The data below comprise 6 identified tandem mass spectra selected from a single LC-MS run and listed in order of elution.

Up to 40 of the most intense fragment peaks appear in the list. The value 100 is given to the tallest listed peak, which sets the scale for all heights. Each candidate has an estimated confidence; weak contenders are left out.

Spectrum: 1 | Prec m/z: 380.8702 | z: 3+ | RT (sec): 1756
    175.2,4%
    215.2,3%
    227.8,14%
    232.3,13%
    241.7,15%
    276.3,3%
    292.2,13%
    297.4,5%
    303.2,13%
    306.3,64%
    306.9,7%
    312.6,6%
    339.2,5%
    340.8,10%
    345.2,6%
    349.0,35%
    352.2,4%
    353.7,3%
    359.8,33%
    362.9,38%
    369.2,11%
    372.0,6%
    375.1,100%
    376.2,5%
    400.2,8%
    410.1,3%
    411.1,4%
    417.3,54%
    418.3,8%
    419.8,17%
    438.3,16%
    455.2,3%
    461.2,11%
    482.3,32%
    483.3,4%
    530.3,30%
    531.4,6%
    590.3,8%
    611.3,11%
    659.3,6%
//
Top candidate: [+229.1629]-DHELNAGR (near certain, 99%)
Precursor error: +0.1 ppm; Observed mass: 1139.589 Da
Labelled peaks:
175.2 → y1
215.2 → y2-NH3
232.3 → y2
241.7 → b2(2+)
303.2 → y3
306.3 → b3(2+)
345.2 → b1
362.9 → b4(2+)
375.1 → prec-H2O(3+)
400.2 → y4-NH3
417.3 → y4
418.3 → y4 isotope
419.8 → b5(2+)
455.2 → b6(2+)
482.3 → b2
483.3 → b2 isotope
530.3 → y5
531.4 → y5 isotope
611.3 → b3

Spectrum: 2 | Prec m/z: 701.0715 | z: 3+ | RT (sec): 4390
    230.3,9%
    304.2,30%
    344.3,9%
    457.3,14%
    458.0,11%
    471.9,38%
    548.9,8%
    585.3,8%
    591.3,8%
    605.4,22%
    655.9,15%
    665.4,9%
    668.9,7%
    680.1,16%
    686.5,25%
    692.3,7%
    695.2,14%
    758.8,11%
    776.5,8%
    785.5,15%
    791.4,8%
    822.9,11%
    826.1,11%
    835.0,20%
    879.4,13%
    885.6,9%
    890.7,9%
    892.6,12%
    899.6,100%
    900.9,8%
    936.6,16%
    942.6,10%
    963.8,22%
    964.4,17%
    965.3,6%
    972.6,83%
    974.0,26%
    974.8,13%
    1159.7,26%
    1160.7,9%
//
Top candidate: [+229.1629]-NIQK[+229.1629]PGLTTGTVEER (near certain, 99%)
Precursor error: -0.9 ppm; Observed mass: 2100.193 Da
Labelled peaks:
304.2 → y2
344.3 → b1
457.3 → b2
471.9 → b4(2+)
548.9 → b6(2+)
585.3 → b3
605.4 → b7(2+)
655.9 → b8(2+)
695.2 → prec-H2O(3+)
758.8 → y12(2+)
776.5 → b11-H2O(2+)
785.5 → b11(2+)
791.4 → y7
822.9 → y13(2+)
826.1 → b12-H2O(2+)
835.0 → b12(2+)
879.4 → y14(2+)
890.7 → b13-H2O(2+)
892.6 → y8
899.6 → b13(2+)
942.6 → b4
964.4 → b14(2+)
1159.7 → y11
1160.7 → y11 isotope

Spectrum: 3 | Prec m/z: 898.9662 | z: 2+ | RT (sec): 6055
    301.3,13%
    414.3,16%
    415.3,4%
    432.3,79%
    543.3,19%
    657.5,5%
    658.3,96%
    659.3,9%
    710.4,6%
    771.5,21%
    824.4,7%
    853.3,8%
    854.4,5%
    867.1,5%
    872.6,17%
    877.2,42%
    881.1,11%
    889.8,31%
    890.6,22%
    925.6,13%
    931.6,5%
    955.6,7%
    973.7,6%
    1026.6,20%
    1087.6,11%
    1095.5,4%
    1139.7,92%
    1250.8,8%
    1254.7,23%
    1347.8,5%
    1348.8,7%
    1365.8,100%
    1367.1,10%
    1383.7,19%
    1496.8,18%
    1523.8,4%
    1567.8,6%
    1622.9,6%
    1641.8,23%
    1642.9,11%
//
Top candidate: [+229.1629]-ALEDLTTNYDGTVR (near certain, 99%)
Precursor error: +1.3 ppm; Observed mass: 1795.918 Da
Labelled peaks:
301.3 → b1
414.3 → b2
432.3 → y4
543.3 → b3
658.3 → b4
659.3 → b4 isotope
710.4 → y6
771.5 → b5
824.4 → y7
872.6 → b6
889.8 → prec-H2O(2+)
925.6 → y8
955.6 → b7-H2O
973.7 → b7
1026.6 → y9
1087.6 → b8
1139.7 → y10
1250.8 → b9
1254.7 → y11
1347.8 → b10-H2O
1348.8 → b10-NH3
1365.8 → b10
1383.7 → y12
1496.8 → y13
1523.8 → b12
1622.9 → b13

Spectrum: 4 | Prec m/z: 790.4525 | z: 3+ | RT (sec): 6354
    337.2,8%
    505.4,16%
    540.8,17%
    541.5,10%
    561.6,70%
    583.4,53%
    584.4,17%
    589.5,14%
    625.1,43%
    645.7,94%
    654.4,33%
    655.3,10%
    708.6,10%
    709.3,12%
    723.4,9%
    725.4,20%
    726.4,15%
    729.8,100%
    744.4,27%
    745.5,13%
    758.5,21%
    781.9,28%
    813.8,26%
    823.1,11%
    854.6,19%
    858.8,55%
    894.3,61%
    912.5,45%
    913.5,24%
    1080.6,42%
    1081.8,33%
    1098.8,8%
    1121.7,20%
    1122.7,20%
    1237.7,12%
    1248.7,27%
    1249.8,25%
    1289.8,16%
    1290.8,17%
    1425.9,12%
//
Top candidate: [+229.1629]-GPATSTPAPAPAPAVEAAPVVIR (very likely, 90%)
Precursor error: +1.7 ppm; Observed mass: 2368.336 Da
Labelled peaks:
505.4 → b9(2+)
561.6 → y11(2+)
583.4 → y5
584.4 → y5 isotope
589.5 → b11(2+)
625.1 → b12(2+)
645.7 → y13(2+)
654.4 → y6
655.3 → y6 isotope
709.3 → b14(2+)
725.4 → y7
729.8 → y15(2+)
744.4 → b6
745.5 → b6 isotope
758.5 → b15(2+)
813.8 → y17(2+)
823.1 → b16(2+)
854.6 → y8
858.8 → b17(2+)
894.3 → b18(2+)
912.5 → b8
913.5 → b8 isotope
1080.6 → b10
1081.8 → b10 isotope
1121.7 → y11
1248.7 → b12
1249.8 → b12 isotope
1289.8 → y13

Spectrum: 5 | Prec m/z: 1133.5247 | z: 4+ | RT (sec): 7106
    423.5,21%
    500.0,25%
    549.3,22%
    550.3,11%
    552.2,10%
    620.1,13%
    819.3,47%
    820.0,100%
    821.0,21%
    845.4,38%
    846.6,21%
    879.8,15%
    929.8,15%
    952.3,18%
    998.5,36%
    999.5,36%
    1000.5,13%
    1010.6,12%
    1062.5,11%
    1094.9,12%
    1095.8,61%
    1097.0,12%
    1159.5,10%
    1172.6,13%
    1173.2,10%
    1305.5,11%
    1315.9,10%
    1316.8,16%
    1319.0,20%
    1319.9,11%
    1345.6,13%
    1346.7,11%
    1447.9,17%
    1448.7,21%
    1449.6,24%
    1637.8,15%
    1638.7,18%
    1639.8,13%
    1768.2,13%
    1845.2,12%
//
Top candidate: [+229.1629]-GAPPQGNM[+15.9949]PPQQGAYYGYGYPAYGYPPQGSYYPQAPYGGR (very likely, 90%)
Precursor error: +1.2 ppm; Observed mass: 4530.070 Da
Labelled peaks:
423.5 → y8(2+)
500.0 → b8(2+)
549.3 → y5
550.3 → y5 isotope
552.2 → b4
819.3 → y15(2+)
845.4 → y8
846.6 → y8 isotope
929.8 → y17(2+)
998.5 → b8
1094.9 → y20(2+)
1447.9 → b25(2+)
1448.7 → b12
1637.8 → y15
1638.7 → y15 isotope

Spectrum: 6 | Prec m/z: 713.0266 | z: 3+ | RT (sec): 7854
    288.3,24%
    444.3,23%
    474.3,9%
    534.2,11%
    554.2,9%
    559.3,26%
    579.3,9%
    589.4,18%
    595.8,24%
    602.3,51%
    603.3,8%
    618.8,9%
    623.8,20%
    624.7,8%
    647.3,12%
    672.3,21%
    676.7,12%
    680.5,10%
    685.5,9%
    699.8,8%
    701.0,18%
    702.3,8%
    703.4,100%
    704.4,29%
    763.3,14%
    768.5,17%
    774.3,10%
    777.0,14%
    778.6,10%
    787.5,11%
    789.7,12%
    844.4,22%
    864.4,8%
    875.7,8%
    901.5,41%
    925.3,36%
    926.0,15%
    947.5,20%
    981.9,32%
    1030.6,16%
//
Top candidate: [+229.1629]-C[+57.0215]LVTPFC[+57.0215]EGGDLDGVIR (near certain, 99%)
Precursor error: +1.6 ppm; Observed mass: 2136.058 Da
Labelled peaks:
288.3 → y2
444.3 → y4
559.3 → y5
595.8 → y11(2+)
602.3 → b3
603.3 → b3 isotope
618.8 → b8(2+)
647.3 → b9(2+)
672.3 → y6
703.4 → b4
704.4 → b4 isotope
768.5 → y14(2+)
787.5 → y7
844.4 → y8
901.5 → y9
925.3 → b15(2+)
947.5 → b6
981.9 → b16(2+)
1030.6 → y10

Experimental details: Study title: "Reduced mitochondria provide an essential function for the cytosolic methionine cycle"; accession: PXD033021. Origin (species): Paratrimastix pyriformis. The sample: material: cells; tmt channels: differential centrifugation subcellular fractions (LOPIT). Proteins were proteolysed with trypsin. Instrument = Orbitrap Fusion; fragmentation = CID. MS2 resolution: low (0.5 m/z tolerance).